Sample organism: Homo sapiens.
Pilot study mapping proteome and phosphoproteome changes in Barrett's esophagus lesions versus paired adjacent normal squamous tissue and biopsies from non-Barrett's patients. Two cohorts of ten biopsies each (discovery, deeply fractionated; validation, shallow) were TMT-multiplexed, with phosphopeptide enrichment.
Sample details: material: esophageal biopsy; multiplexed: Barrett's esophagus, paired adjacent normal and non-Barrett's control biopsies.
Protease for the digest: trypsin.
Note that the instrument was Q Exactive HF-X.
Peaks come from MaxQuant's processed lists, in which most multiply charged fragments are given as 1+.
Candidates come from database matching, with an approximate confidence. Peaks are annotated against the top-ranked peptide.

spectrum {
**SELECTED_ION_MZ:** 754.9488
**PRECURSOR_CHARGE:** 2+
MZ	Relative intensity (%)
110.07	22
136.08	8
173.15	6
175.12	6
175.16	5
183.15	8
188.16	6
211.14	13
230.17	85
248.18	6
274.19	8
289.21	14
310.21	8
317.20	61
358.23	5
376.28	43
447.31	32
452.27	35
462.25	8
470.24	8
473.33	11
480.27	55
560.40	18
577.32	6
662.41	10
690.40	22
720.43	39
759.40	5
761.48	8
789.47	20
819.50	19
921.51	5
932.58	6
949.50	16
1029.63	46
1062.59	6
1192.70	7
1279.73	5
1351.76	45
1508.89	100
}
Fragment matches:
376.28 → y1 +K[+229.1629]
447.31 → y2 +A
560.40 → y3 +I
720.43 → y4 +C[+57.0215]
819.50 → y5 +V
932.58 → y6 +L
1029.63 → y7 +P
1192.70 → y8 +Y
317.20 → b1 +[+229.1629]-S
480.27 → b2 +Y
577.32 → b3 +P
690.40 → b4 +L
789.47 → b5 +V
949.50 → b6 +C[+57.0215]
1062.59 → b7 +I
462.25 → b2-H2O
289.21 → a1
452.27 → a2
662.41 → a4
761.48 → a5
921.51 → a6
1508.89 → prec
183.15 → internal PL-CO
211.14 → internal PL
310.21 → internal PLV
470.24 → internal PLVC[+57.0215]
136.08 → imm(Y)
230.17 → intact tag
Putative peptide: [+229.1629]-SYPLVC[+57.0215]IAK[+229.1629] (very strong, 99%)
Monoisotopic mass: 1507.8838 Da | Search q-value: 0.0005 | Organism: Homo sapiens | Neutral mass: 1507.883 Da | Order taken from the database: none